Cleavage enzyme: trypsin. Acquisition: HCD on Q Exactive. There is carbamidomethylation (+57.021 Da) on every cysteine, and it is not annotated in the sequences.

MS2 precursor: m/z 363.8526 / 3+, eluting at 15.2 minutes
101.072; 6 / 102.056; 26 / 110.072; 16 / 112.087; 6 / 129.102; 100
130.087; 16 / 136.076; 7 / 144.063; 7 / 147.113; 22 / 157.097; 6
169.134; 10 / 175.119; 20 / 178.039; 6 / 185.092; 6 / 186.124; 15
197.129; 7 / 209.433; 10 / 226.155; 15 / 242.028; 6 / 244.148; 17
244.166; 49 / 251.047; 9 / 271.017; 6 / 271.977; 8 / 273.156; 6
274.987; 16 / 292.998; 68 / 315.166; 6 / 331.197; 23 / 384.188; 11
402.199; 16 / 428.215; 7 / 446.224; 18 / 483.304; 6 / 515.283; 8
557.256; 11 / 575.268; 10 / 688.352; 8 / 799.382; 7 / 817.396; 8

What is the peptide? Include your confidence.
SGKELEDSPK (confidence 99%)

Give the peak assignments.
Imm-E 102.056, y1-H2O+ 129.102, y1-NH3+ 130.087, y1+ 147.113, y3-H2O++ 157.097, y2-H2O+ 226.155, y2+ 244.166, b3+ 273.156, GKE internal 315.166, y3+ 331.197, b4-H2O+ 384.188, b4+ 402.199, y4-H2O+ 428.215, y4+ 446.224, b5+ 515.283, y5-H2O+ 557.256, y5+ 575.268, y6+ 688.352, y7-H2O+ 799.382, y7+ 817.396

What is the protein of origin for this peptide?
Elongation factor 1-alpha (A0A1I8GGZ6), residues 390 to 399; number of other genes with the same peptide: 5.

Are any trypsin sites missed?
1, namely after K3.